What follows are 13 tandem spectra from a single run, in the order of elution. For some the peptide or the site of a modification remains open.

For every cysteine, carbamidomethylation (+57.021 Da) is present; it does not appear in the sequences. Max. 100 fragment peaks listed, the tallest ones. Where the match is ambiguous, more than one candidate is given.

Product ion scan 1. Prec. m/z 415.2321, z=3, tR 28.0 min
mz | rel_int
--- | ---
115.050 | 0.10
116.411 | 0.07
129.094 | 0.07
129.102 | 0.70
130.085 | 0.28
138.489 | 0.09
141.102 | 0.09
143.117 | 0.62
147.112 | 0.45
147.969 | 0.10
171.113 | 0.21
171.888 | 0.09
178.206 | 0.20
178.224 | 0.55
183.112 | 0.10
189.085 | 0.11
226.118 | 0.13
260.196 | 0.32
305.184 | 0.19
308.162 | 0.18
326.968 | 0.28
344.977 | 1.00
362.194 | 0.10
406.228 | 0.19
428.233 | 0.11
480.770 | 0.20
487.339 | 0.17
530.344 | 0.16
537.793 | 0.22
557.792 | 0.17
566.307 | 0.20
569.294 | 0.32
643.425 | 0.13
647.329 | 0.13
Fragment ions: no assignments
Call: no confident match

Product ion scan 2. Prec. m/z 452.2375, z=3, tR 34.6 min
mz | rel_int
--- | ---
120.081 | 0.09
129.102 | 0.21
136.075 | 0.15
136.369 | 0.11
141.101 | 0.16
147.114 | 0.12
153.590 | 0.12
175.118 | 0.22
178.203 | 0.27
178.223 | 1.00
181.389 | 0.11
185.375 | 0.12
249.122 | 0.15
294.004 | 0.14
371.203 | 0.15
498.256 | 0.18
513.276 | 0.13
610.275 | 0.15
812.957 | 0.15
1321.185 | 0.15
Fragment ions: no assignments
Call: unidentified

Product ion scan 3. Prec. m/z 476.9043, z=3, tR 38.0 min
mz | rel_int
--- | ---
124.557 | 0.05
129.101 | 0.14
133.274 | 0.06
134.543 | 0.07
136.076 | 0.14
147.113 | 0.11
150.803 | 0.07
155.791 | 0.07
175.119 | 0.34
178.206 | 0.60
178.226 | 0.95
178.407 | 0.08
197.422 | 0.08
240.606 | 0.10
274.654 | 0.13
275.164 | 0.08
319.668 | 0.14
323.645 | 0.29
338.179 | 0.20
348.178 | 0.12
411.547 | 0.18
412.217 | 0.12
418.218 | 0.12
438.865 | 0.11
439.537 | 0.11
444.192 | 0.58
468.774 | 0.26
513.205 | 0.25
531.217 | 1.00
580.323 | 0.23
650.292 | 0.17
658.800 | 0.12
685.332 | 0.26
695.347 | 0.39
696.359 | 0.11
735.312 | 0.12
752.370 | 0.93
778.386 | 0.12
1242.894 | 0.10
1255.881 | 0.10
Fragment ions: no assignments
Call: no confident match

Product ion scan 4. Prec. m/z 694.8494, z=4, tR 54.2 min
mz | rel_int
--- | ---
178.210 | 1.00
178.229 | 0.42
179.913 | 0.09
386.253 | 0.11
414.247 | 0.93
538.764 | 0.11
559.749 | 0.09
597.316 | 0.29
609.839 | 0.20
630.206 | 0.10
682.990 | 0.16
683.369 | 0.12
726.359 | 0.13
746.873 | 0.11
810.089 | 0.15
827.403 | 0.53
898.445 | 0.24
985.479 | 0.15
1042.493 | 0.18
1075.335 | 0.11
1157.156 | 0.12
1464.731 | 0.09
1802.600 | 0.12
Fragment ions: no assignments
Call: no confident match

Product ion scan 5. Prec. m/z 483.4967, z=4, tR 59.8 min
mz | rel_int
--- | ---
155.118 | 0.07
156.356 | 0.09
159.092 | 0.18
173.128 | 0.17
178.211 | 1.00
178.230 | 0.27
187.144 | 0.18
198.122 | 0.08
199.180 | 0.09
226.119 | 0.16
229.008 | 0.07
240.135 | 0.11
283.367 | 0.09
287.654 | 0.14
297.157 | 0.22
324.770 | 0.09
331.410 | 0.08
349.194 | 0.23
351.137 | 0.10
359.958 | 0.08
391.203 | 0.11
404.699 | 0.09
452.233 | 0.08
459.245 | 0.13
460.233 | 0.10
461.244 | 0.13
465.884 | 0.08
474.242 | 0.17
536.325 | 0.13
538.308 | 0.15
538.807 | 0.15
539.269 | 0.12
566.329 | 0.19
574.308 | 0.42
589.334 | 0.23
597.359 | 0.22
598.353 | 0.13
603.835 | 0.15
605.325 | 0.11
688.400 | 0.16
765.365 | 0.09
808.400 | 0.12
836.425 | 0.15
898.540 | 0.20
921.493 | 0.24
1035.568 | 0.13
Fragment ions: no assignments
Call: no confident match

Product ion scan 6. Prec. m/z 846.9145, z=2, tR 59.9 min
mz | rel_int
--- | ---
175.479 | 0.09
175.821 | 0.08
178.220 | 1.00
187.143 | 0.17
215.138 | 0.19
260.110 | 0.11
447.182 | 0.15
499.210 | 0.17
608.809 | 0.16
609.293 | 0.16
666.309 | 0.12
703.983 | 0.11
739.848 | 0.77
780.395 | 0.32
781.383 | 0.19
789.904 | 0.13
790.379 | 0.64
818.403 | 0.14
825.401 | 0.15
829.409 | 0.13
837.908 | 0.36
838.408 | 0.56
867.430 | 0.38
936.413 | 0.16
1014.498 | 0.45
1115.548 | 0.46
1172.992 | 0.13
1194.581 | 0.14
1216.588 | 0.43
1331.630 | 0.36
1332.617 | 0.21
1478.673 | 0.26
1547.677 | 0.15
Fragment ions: no assignments
Call: no peptide assigned

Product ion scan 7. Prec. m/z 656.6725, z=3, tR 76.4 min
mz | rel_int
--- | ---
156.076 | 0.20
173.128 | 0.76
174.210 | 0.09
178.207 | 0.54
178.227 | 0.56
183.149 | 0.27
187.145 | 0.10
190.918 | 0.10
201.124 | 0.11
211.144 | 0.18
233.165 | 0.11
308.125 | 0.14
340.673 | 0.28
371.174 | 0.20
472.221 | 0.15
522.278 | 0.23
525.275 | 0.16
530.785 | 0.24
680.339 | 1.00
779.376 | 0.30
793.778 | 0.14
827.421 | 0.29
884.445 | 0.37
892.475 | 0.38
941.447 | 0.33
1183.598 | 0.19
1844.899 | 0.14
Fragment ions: no assignments
Call: unidentified

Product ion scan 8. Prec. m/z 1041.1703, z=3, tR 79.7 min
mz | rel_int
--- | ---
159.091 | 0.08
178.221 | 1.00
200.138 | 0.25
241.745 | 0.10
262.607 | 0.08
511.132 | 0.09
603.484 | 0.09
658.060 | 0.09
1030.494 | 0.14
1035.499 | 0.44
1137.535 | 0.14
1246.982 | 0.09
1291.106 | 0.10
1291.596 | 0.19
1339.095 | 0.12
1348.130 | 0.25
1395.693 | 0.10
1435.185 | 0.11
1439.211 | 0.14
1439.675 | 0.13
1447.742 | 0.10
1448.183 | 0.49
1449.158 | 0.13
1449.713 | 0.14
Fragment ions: no assignments
Call: no reliable match

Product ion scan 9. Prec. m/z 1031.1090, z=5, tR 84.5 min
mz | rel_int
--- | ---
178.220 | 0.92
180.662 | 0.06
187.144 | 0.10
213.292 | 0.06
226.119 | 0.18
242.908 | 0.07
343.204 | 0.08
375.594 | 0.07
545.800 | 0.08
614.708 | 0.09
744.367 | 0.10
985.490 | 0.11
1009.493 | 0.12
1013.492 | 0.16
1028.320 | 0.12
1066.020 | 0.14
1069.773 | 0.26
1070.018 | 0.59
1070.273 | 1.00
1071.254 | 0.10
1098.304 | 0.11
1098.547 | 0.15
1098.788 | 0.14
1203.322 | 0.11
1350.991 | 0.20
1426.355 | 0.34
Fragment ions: no assignments
Call: no reliable match

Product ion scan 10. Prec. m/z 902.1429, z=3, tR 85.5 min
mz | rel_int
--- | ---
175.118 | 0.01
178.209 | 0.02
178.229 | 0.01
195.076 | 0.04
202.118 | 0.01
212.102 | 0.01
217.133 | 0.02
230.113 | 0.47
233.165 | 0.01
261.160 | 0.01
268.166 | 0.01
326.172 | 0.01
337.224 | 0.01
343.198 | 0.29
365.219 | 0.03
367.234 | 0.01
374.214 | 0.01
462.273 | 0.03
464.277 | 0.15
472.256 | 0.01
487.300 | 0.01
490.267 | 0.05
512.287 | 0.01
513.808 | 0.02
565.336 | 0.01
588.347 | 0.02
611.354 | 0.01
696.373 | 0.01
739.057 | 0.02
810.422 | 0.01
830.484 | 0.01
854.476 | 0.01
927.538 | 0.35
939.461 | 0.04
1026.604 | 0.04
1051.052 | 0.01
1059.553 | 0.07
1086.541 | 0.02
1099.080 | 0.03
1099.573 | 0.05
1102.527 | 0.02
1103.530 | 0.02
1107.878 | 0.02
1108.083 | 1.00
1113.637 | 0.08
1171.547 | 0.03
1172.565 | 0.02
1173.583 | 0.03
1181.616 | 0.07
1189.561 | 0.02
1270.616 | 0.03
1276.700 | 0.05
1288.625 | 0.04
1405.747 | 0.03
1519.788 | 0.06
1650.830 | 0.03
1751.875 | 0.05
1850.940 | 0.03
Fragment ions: no assignments
Call: unassigned

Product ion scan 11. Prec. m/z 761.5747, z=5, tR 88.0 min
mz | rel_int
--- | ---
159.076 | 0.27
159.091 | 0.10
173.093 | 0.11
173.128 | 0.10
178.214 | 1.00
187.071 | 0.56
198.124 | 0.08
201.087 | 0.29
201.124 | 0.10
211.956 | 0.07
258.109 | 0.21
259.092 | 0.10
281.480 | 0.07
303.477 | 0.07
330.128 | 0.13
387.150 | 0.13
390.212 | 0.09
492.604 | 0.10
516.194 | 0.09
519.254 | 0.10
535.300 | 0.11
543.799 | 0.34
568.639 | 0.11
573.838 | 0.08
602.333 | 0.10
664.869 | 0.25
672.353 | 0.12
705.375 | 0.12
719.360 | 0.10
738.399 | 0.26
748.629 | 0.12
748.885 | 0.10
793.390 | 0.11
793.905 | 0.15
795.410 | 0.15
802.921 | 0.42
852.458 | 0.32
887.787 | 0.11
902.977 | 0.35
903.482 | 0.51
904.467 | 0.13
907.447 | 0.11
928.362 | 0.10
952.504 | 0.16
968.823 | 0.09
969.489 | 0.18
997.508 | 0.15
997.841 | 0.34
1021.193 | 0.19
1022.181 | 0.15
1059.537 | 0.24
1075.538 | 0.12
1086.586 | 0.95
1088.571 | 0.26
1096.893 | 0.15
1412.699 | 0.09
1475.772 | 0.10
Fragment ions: y5 (535.300), y6 (672.353), y10 (1086.586), y10²⁺ (543.799), y11²⁺ (664.869), y12 (1475.772), y12²⁺ (738.399), y12³⁺ (492.604), y13²⁺ (802.921), y14²⁺ (852.458), y14³⁺ (568.639), y15²⁺ (902.977), y15³⁺ (602.333), y16²⁺ (952.504), y25³⁺ (997.508), y26³⁺ (1021.193), y28³⁺ (1096.893), b2 (187.071), b3 (258.109), b4 (387.150), b5 (516.194), y13-H2O²⁺ (793.905), a2 (159.076), int. AE-CO (173.093), int. VT-CO (173.128), int. AE (201.087), int. VT (201.124), int. EE (259.092), int. AEE (330.128), int. FK[GG] (390.212), int. EFK[GG] (519.254), imm W (159.091), y15²⁺+i (903.482), y25³⁺+i (997.841)
Call: DAAEELNASSRPQTWDEVTVEFK[GG]PGLFHGVGFR
Match confidence: probable, 90%
Protein: G-protein coupled receptor-associated sorting protein 2 (GPRASP2, Q96D09) | Location: 477-509

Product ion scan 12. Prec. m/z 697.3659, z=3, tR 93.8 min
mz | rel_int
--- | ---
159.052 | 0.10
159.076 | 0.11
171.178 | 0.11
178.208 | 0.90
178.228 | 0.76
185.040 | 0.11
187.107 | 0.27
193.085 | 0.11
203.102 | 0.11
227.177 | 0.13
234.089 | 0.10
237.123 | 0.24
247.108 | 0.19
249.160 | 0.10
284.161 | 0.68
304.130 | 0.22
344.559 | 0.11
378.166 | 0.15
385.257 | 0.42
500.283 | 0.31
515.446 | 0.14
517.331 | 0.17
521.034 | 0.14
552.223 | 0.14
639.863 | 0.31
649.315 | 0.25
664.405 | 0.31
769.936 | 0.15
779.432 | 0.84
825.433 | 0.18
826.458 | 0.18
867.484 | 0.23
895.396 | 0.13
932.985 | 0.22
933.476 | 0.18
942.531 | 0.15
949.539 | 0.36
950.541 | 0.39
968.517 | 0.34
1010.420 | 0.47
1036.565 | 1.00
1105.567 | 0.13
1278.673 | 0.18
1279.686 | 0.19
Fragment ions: y5 (517.331), y6 (664.405), y7 (779.432), y9 (949.539), y10 (1036.565), y11²⁺ (639.863), y13²⁺ (769.936), b2 (159.076), b5 (552.223), y14-H2O²⁺ (825.433), b3-H2O (304.130), int. TEF (378.166), int. LK[GG]SG (500.283), y9+i (950.541)
Call: GTYTEFLK[GG]SGIDFGSLLK
Match confidence: probable, 90%
Protein: ATP-binding cassette sub-family C member 4 (ABCC4, O15439) | Location: 615-632

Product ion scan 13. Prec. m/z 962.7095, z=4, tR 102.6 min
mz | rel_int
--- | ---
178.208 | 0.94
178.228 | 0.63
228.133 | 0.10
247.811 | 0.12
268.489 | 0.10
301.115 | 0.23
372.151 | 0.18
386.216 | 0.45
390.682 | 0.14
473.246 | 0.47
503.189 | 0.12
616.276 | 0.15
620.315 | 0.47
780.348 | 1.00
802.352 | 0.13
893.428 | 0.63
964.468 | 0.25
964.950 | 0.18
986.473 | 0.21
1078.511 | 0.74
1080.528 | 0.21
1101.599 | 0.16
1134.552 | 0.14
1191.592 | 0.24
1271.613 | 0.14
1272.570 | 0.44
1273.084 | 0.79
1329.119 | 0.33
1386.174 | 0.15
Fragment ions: y3 (386.216), y4 (473.246), y5 (620.315), y6 (780.348), y6²⁺ (390.682), y7 (893.428), y8 (964.468), y9 (1078.511), y10 (1191.592), b3 (301.115), b4 (372.151), b5 (503.189), b6 (616.276), b7 (802.352), b22²⁺ (1272.570), b23²⁺ (1329.119), int. LN (228.133)
Call: DGQAMLWDLNEGK[GG]HLYTLDGGDIINALCFSPNR
Match confidence: probable, 90%
Protein: Small ribosomal subunit protein RACK1 (RACK1, P63244) | Location: 213-245

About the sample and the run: The sample under study is from Homo sapiens. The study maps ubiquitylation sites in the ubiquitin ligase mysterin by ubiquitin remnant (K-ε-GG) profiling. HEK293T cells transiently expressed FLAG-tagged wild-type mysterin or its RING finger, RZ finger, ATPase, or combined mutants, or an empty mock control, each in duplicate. Recorded for this sample: strain: HEK293T; material: cells; genotype: mysterin wild type overexpression; extract: K-ε-GG ubiquitin remnant peptide enrichment. Enzymatic digestion was performed using trypsin. Fragmentation by HCD; spectra measured on Orbitrap Fusion Lumos.